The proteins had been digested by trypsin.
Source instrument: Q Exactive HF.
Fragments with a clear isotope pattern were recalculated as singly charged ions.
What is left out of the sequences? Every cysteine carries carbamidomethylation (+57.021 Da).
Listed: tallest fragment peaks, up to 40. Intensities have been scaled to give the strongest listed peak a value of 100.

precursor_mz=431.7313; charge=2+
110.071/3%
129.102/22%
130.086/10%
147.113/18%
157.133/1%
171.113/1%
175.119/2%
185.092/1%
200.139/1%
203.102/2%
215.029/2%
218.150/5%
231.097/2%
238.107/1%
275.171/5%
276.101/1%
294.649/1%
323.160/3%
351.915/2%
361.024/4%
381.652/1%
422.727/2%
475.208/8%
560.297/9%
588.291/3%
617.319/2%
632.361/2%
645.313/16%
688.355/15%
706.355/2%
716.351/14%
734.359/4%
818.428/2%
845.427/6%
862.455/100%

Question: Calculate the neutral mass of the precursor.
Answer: Neutral mass: 861.448 Da; formula: (m/z − 1.00728) × 2.

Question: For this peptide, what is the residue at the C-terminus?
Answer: Lysine, written K.

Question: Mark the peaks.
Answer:
147.113 → y1+ +K
218.150 → y2+ +A
275.171 → y3+ +G
706.355 → y7+
475.208 → b4+
238.107 → b4++
588.291 → b5+ +I
294.649 → b5++
645.313 → b6+ +G
323.160 → b6++
716.351 → b7+ +A
129.102 → y1-H2O+
130.086 → y1-NH3+
200.139 → y2-H2O+
560.297 → a5+
617.319 → a6+
688.355 → a7+
422.727 → precursor-H2O++
862.455 → precursor+

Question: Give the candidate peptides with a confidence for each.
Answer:
1. RTGCIGAK: 0.99

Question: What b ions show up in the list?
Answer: b4, b5, b6 and b7.